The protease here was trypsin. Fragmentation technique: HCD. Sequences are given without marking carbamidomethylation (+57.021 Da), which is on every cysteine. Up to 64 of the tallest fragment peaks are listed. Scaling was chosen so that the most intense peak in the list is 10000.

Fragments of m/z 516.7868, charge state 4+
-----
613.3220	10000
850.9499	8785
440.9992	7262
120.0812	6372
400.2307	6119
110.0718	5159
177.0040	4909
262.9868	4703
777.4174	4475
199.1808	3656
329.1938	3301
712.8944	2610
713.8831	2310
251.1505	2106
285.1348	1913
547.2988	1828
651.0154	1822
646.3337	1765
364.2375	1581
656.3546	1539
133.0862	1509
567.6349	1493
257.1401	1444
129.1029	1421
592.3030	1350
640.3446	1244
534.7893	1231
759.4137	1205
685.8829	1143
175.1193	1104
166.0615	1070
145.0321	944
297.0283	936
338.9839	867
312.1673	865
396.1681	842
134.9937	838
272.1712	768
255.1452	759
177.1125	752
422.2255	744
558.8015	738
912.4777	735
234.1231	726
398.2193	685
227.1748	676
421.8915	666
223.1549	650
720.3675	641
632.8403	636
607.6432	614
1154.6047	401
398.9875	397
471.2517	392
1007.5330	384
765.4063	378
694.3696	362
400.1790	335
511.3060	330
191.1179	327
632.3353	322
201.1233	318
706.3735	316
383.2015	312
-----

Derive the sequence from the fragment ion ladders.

At charge 4+, a precursor m/z of 516.7868 gives a neutral mass of 2063.118 Da.

y series, read from the C-terminus, beginning at water plus a proton (19.018):
y1 175.1193: +156.1015 = R
y2 272.1712: +97.0519 = P
y3 329.1938: +57.0226 = G
y4 400.2307: +71.0369 = A
y5 547.2988: +147.0681 = F
y6 694.3696: +147.0708 = F
y7 765.4063: +71.0367 = A
y8 912.4777: +147.0714 = F
Last y ion to whole peptide (MH+): 1151.65 = unidentified residues

b ladder as read from the N-terminus, with a proton (1.007) as the base:
b2 227.1748: +226.1675 = tentatively L/I + L/I
b3 364.2375: +137.0627 = H
b4 511.3060: +147.0685 = F
b5 640.3446: +129.0386 = E

Joining the ladders at b 640.3446 and y 912.4777: 512.31 = unidentified residues

Sequence with mass gaps: [gap 226.1675]HFE[gap 512.31]FAFFAGPR.

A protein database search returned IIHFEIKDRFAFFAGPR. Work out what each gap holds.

226.1675 Da is II, whose residues add up to 226.168.
512.31 Da is IKDR, whose residues add up to 512.307.
Peptide mass: 2063.111 Da (calculated).

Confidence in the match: 0.99
Labelled peaks: {"175.1193": "y1", "272.1712": "y2", "329.1938": "y3", "400.2307": "y4", "547.2988": "y5", "694.3696": "y6", "765.4063": "y7", "383.2015": "y7(2+)", "912.4777": "y8", "534.7893": "y9(2+)", "592.3030": "y10(2+)", "656.3546": "y11(2+)", "712.8944": "y12(2+)", "777.4174": "y13(2+)", "850.9499": "y14(2+)", "567.6349": "y14(3+)", "613.3220": "y15(3+)", "651.0154": "y16(3+)", "227.1748": "b2", "364.2375": "b3", "511.3060": "b4", "640.3446": "b5", "685.8829": "b11(2+)", "759.4137": "b12(2+)", "255.1452": "y2-NH3", "312.1673": "y3-NH3", "199.1808": "a2", "223.1549": "int. IH-CO", "251.1505": "int. IH", "257.1401": "int. HF-CO", "285.1348": "int. HF", "398.2193": "int. IHF", "110.0718": "H immonium", "120.0812": "F immonium"}